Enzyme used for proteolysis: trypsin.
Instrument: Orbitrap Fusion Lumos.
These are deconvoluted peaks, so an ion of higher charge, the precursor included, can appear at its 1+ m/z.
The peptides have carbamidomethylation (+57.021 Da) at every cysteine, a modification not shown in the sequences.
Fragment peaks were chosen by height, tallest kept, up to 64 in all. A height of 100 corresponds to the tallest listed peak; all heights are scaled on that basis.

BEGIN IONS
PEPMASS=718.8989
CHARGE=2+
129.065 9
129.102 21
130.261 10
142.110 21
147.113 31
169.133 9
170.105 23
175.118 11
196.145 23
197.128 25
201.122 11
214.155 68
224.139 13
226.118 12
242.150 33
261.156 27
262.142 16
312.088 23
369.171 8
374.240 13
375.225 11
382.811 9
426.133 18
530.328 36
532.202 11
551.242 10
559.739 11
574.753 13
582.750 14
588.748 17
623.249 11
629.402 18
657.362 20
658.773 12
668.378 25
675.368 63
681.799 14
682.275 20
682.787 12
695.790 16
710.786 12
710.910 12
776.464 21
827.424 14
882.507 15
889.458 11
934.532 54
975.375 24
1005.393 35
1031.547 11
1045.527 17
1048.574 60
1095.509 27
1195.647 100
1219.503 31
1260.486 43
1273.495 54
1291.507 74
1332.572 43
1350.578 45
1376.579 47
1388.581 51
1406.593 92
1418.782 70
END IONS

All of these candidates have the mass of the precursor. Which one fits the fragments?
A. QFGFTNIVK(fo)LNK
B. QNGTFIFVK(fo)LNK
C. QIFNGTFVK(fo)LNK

C, namely QIFNGTFVK(fo)LNK.

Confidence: 0.90
Marked peaks: 129.102 = y1-H2O; 147.113 = y1; 214.155 = a2; 224.139 = b2-H2O; 242.150 = b2; 261.156 = y2; 374.240 = y3; 530.328 = y4; 629.402 = y5; 776.464 = y6; 889.458 = b8-H2O; 934.532 = y8; 1031.547 = y9-NH3; 1048.574 = y9; 1195.647 = y10